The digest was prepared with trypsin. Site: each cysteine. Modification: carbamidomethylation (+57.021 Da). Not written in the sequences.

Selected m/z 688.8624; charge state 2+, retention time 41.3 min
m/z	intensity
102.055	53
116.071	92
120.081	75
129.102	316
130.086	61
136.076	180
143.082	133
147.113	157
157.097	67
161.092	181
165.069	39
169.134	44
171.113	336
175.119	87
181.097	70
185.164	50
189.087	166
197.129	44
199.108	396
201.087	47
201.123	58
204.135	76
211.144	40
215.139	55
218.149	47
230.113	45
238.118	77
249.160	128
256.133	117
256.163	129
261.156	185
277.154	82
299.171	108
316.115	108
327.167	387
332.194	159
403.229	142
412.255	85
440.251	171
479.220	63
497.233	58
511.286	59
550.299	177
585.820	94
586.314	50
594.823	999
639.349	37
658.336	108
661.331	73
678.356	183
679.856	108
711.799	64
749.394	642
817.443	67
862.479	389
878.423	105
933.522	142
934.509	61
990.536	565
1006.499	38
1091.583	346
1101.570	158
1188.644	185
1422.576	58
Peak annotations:
147.113 → y1 +K
204.135 → y2 +G
261.156 → y3 +G
332.194 → y4 +A
403.229 → y5 +A
550.299 → y6 +F
678.356 → y7 +Q
749.394 → y8 +A
862.479 → y9 +I
933.522 → y10 +A
990.536 → y11 +G
1091.583 → y12 +T
1188.644 → y13 +P
594.823 → y13++
189.087 → b2 +ST
129.102 → y1-H2O
130.086 → y1-NH3
661.331 → y7-NH3
585.820 → y13-H2O++
586.314 → y13-NH3++
497.233 → b6-H2O
161.092 → a2
679.856 → p-H2O++
143.082 → int. AA
171.113 → int. TP-CO
181.097 → int. TP-H2O
199.108 → int. TP
230.113 → int. TGA
256.163 → int. AIA
327.167 → int. PTGA
440.251 → int. PTGAI
511.286 → int. PTGAIA
120.081 → immonium F
Peptide: STPTGAIAQFAAGGK
Confidence: very high, 99%
Modified residues: none; Molecular formula: C60H97N17O20; Calculated monoisotopic mass: 1375.7096 Da; Precursor mass error: +0.5 ppm; Cleavages seen: 13 of 14; Observed mass: 1375.710 Da; Residues the ladder does not order: S1-T2